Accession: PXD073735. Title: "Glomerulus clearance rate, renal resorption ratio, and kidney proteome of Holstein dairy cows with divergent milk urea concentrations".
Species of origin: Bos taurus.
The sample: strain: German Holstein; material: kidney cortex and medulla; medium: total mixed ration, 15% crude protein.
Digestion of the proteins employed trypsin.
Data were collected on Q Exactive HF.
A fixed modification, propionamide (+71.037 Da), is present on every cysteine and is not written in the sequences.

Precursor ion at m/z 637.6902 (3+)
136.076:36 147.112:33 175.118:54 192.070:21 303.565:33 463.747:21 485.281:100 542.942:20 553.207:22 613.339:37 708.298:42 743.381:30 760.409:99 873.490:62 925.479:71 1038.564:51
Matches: {"RPISQQSGAIIFQPVNR": "90%"}
Modifications: none; Chemical formula: C84H139N27O24; Precursor mass error: +0.1 ppm; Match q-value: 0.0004; From protein: Breast cancer anti-estrogen resistance protein 3 homolog (BCAR3, Q58DL5); Organism: Bos taurus; Measured neutral mass: 1910.049 Da; Order not shown by the fragments: R1-A9, P14-N16
Matched peaks:
- y4, 485.281
- y6, 760.409
- b9, 925.479
- y7, 873.490
- y1, 175.118
- b10, 1038.564
- y5, 613.339
- y6-NH3, 743.381